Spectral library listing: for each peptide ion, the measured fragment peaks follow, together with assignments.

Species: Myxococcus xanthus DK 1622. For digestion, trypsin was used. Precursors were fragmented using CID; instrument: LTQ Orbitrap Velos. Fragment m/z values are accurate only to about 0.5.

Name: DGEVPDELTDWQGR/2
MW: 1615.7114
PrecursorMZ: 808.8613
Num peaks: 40
284.23 2 b3-H2O
302.04 16 b3
360.23 3 y3
373.30 3 a4
383.41 2 b4-H2O
401.14 16 b4
402.41 2
546.28 8 y4
547.48 2 y4 isotope
599.89 3 y10-H2O++
608.81 24 y10++
609.57 2
643.44 2 y5-H2O
644.43 3 y5-NH3
658.38 12 y11++
661.51 10 y5
671.54 3
676.34 2
703.22 2
742.43 4 b7
745.33 2
762.40 11 y6
763.62 3
787.26 2
790.44 9
791.40 4
799.58 2
855.35 6 b8
875.61 7 y7
956.57 6 b9
963.72 2
1004.62 4 y8
1071.72 6 b10
1119.75 2
1198.71 3 y10-H2O
1216.66 100 y10
1217.59 30 y10 isotope
1257.76 3 b11
1315.82 3 y11
1385.83 4 b12
Est. probability: 99%

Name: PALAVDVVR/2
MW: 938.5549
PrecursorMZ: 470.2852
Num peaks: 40
141.00 8 a2
169.06 32 b2
185.29 4
187.24 3
213.33 4
254.32 3 a3
282.14 27 b3
283.19 5
284.11 3
286.26 4
325.23 9 a4
326.08 3
353.23 36 b4
354.17 5 b4 isotope
373.25 14 y3
424.48 5
425.34 3
440.04 3
442.45 6
452.23 31 b5
453.34 8 b5 isotope
460.72 13
461.74 16
488.27 36 y4
489.37 8 y4 isotope
567.34 11 b6
587.39 65 y5
588.34 15 y5 isotope
599.80 10
648.53 4
658.40 78 y6
659.40 27 y6 isotope
724.37 5
726.52 5
727.57 3
771.47 100 y7
772.49 44 y7 isotope
803.61 4
842.51 19 y8
843.72 6
Est. probability: 99%

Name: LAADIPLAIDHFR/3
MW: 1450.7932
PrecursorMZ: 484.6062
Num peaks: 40
157.10 3
183.22 2
185.05 10 b2
211.10 2
288.10 4
289.19 2
300.16 2
316.32 2
331.69 3
371.15 5 b4
404.44 2
405.29 11
412.26 3
413.23 5
414.20 2
428.29 2
436.57 3
439.22 3
440.25 4
448.35 2
449.31 3
456.24 8
457.13 4
466.18 10 b5-H2O
467.21 11 b5-NH3
468.27 2 b5-NH3 isotope
475.58 7
541.14 2
541.75 8 y9++
574.23 2 y4
598.85 7 y10++
634.53 100 y11++
661.44 4
662.42 13
663.48 2
670.31 23 y5-NH3 or y12++
687.45 2 y5
698.41 5
758.48 3 y6
809.41 3
Est. probability: 99%

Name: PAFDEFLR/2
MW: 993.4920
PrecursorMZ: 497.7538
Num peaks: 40
169.22 22 b2
175.22 4 y1
215.19 7
233.31 7
261.13 5
271.25 4 y2-NH3
288.31 4
314.10 10
316.12 10 b3
382.18 5
383.13 5
384.17 7
413.47 5
426.26 5
427.43 4
431.22 16 b4
432.36 7 b4 isotope
434.15 4
435.33 12 y3
436.31 4 y3 isotope
452.28 5
453.38 7
469.27 9
470.38 14
479.26 13
480.24 27
481.43 9
488.50 29
560.32 6 b5
564.33 25 y4
565.53 7 y4 isotope
679.33 43 y5
680.56 9
733.48 11
734.35 9
820.43 4 b7
826.45 100 y6
827.61 54 y6 isotope
897.43 39 y7
898.52 16 y7 isotope
Est. probability: 99%

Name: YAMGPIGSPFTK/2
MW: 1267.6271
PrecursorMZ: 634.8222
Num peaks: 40
207.08 19 a2
233.25 12
235.07 21 b2
304.16 13
395.37 13 y3
403.23 11
423.29 24 b4
424.35 22
433.18 15
453.29 16
492.29 40 y4
517.81 51 y10++
518.61 17
527.41 18
545.20 10
569.31 17
579.38 20 y5
589.28 13
605.37 13 a6
616.42 47
617.36 40
618.34 25
623.63 12
625.31 14
626.19 44 p-H2O++
749.38 12 y7
777.35 15 b8
789.50 12
846.52 87 y8
847.65 20 y8 isotope
864.53 12
865.57 34
903.61 100 y9
904.60 27 y9 isotope
951.61 14
952.52 20
1008.56 33
1009.70 13
1034.57 45 y10
1035.77 24
Est. probability: 99%